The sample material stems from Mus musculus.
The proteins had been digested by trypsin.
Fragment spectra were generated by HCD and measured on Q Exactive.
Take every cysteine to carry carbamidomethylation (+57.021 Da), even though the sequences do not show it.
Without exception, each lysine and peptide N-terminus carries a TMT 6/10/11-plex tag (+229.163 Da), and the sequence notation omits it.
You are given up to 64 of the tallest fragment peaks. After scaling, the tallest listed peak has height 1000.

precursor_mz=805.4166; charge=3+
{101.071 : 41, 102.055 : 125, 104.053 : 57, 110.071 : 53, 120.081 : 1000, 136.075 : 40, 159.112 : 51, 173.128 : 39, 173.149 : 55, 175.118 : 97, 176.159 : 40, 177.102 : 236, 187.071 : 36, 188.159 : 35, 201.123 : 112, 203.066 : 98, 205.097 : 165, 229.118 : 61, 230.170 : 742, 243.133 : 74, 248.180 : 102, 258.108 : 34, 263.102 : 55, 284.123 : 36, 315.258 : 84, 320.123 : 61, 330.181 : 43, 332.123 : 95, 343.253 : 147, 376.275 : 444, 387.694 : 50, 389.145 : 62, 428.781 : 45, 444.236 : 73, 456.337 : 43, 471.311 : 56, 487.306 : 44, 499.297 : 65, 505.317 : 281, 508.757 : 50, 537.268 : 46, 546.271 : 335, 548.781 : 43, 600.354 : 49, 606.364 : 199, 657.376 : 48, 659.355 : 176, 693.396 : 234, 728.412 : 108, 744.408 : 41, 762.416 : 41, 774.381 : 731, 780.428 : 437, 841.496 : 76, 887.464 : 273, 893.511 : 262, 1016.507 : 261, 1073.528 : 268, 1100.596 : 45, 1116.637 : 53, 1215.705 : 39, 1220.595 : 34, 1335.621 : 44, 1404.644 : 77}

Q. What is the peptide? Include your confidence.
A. SNDIDLEGFDSVISSTEK [0.99]

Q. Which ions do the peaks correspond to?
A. imm F = 120.081 | tag ion = 230.170 | b5 = 774.381 | y1 = 376.275 | y5 = 780.428 | b3 = 546.271 | y2 = 505.317 | b6 = 887.464 | b8 = 1073.528 | y6 = 893.511 | b7 = 1016.507 | int(GF-28) = 177.102 | y4 = 693.396 | y3 = 606.364 | b4 = 659.355 | int(GF) = 205.097 | imm E = 102.055 | int(IS) = 201.123 | int(DS) = 203.066 | b11-18 = 1404.644 | int(LE) = 243.133 | int(GFD) = 320.123 | int(DI) = 229.118 | int(FD) = 263.102 | y2-18 = 487.306 | b10 = 1335.621 | y5-18 = 762.416 | int(IS-28) = 173.128 | int(EG) = 187.071 | b9 = 1220.595

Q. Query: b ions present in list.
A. b3, b4, b5, b6, b7, b8, b9 and b10.

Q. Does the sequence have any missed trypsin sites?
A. None were missed.

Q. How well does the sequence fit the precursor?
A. The calculated m/z comes out at 805.4161, for an error of +0.6 ppm.